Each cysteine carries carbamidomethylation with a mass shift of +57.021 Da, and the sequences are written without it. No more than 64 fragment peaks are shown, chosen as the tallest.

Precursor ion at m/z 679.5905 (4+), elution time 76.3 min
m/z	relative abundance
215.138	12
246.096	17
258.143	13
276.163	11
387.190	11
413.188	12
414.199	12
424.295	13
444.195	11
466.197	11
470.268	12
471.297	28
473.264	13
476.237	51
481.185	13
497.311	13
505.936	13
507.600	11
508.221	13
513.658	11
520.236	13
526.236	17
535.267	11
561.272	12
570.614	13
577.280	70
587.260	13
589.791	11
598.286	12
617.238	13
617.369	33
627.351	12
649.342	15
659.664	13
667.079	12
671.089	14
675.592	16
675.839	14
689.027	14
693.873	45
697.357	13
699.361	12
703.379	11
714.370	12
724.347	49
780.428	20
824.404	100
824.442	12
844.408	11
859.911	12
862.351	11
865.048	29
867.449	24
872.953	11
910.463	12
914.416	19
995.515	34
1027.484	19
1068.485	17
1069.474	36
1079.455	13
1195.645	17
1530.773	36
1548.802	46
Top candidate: ELKVEDFKPLADYVDQTFTAEEK
Match confidence: 90%
Elemental formula: C123H187N27O42; Calculated mass: 2714.3327 Da; Matched intensity: 30%; Bonds covered: 6 of 22; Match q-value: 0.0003; Protein: Peptidase M1 membrane alanine aminopeptidase domain-containing protein (SAMN05444388_101130, A0A1M5FVS1); Residues: 630-652; Protein's organism: Flavobacterium johnsoniae; Measured neutral mass: 2714.333 Da; Residues whose order the peaks leave open: E1-D6, F7-Y13, D15-T17, A20-K23
What each peak is:
ion	m/z
y4	476.237
y5	577.280
y6	724.347
y9	1068.485
b6	714.370
b13	1548.802
b14++	824.442
y2-H2O	258.143
y3-H2O	387.190
y9-NH3++	526.236
b7-NH3	844.408
b11-NH3++	627.351
b13-H2O	1530.773
b15-H2O++	872.953
a2	215.138

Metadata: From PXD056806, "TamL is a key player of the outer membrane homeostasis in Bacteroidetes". Sample from Flavobacterium johnsoniae. Sample details: medium: CYE medium. The enzyme used for digestion was trypsin. The mass spectrometer used for acquisition was timsTOF Pro.